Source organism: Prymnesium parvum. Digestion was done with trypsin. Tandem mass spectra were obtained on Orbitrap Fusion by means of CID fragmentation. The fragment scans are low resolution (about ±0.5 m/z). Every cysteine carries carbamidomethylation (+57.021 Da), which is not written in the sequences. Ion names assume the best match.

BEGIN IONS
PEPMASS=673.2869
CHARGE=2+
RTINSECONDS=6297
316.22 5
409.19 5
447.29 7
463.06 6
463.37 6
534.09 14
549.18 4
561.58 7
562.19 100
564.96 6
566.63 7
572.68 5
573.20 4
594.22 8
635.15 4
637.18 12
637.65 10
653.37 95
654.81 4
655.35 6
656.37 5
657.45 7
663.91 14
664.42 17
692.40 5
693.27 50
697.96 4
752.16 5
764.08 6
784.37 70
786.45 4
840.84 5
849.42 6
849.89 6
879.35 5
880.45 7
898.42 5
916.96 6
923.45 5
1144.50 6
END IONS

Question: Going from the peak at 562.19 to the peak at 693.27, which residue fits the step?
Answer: gap=131.08; residue=methionine (M); residue mass=131.04

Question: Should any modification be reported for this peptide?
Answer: Yes. To be listed: cyclisation to pyroglutamate on the N-terminus, oxidation on M3 and oxidation on M9.

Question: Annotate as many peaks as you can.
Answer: b(3) = 316.22, y(3) = 409.19, b(4) = 463.06, b(5) = 562.19, y(5) = 653.37, precursor-H2O++ = 664.42, b(6) = 693.27, y(6) = 784.37

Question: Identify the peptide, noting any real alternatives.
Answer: [-17.0265]-QGM[+15.9949]FVMPFM[+15.9949]SR, confident

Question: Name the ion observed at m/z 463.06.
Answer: m/z 463.06 is identified as b(4), representing the first 4 residues (QGMF), charge 1+.

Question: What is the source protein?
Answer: Photosystem II CP47 reaction center protein (psbB, Q2WEE6), residues 36 to 46.

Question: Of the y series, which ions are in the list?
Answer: y3, y5 and y6.